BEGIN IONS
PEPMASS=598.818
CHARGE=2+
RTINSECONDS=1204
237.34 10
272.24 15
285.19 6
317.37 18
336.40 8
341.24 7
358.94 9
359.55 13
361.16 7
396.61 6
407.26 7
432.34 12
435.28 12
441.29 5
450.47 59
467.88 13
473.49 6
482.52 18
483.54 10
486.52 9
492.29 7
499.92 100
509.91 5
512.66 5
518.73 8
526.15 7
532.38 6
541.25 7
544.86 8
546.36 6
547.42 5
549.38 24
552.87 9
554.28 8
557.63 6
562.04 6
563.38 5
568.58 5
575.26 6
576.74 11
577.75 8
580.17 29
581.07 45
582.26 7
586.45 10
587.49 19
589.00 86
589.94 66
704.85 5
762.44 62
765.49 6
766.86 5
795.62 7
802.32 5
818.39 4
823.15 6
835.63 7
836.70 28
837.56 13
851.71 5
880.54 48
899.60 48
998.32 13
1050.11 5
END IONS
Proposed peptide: VVVHGGTDDLGK
Assignment confidence: confident, 99%
Modified residues: none | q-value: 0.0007 | Residues whose order the peaks leave open: T7-D8, L10-K12
Peak annotations: 317.37 [y3] | 432.34 [y4] | 762.44 [y8] | 899.60 [y9] | 450.47 [y9++] | 998.32 [y10] | 499.92 [y10++] | 435.28 [b4] | 492.29 [b5] | 549.38 [b6] | 765.49 [b8] | 880.54 [b9] | 407.26 [a4]

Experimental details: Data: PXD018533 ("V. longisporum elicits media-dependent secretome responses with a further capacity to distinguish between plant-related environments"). Sample organism: Verticillium longisporum. The study compares the secreted proteins (exoproteome) of the vascular plant pathogen Verticillium longisporum grown in different media, including non-plant media, pectin-rich simulated xylem medium and xylem sap extracted from Brassica napus. Pre-grown mycelium was shifted into each medium for four days, and supernatant proteins were analysed by gel-based label-free LC-MS/MS. Conditions of this sample: strain: Vl43; material: culture supernatant (exoproteome); medium: simulated xylem medium; time: 4 days in test medium after 4 days pre-culture. Proteins were cut into peptides with trypsin. Tandem mass spectra were obtained on LTQ Orbitrap Velos by means of CID fragmentation. Low-resolution MS/MS; allow 0.5 m/z on fragment masses.